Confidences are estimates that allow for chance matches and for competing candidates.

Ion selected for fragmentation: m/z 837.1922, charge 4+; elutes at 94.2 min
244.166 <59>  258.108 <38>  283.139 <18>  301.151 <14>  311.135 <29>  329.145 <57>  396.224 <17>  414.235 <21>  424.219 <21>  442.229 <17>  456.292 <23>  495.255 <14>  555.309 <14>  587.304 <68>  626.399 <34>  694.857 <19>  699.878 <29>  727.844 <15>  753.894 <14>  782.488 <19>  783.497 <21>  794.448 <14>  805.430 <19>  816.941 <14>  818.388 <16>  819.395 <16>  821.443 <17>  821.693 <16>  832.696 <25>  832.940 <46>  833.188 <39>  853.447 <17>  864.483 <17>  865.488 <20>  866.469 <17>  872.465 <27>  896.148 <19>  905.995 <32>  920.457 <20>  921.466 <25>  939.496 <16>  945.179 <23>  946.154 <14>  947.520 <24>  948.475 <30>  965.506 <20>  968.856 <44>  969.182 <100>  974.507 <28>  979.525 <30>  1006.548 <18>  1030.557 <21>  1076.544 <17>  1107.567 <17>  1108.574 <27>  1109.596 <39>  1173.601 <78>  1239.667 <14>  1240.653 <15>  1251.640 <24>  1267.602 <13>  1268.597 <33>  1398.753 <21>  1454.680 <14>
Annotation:
244.166,y2
258.108,b3
301.151,a4
311.135,b4-H2O
329.145,b4
414.235,a5
424.219,b5-H2O
442.229,b5
495.255,b6-H2O
555.309,y11-CH4SO 2+
587.304,y11 2+
694.857,b14 2+
699.878,y13 2+
805.430,y7
832.696,precursor-H2O 4+
832.940,precursor-NH3 4+
833.188,precursor-NH3 4+ iso1
853.447,b17 2+
872.465,y24 3+
896.148,y25 3+
905.995,y17 2+
920.457,y8
965.506,b19-H2O 2+
968.856,y27 3+
969.182,y27 3+ iso1
974.507,b19 2+
979.525,y18 2+
1006.548,y28 3+
1076.544,y10
1109.596,y11-CH4SO
1173.601,y11
1239.667,y23 2+
1251.640,b13
1398.753,y13
Candidates, best first:
1. EGAAIAFAHGLNVHFGLIEPKPGVDVIM(ox)MAPK - toss-up
2. EGAAIAFAHGLNVHFGLIEPKPGVDVIMM(ox)APK - long shot
From protein: Ketol-acid reductoisomerase (NADP(+)) (ilvC, A1B2W3)
Species: Paracoccus denitrificans
Precursor neutral mass: 3344.740 Da

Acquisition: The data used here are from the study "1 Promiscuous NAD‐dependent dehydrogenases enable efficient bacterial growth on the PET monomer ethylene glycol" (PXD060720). Sample from Paracoccus denitrificans SD1. Sample conditions: material: cells. The digesting enzyme was trypsin. MS/MS on Orbitrap Exploris 480, fragmentation by HCD.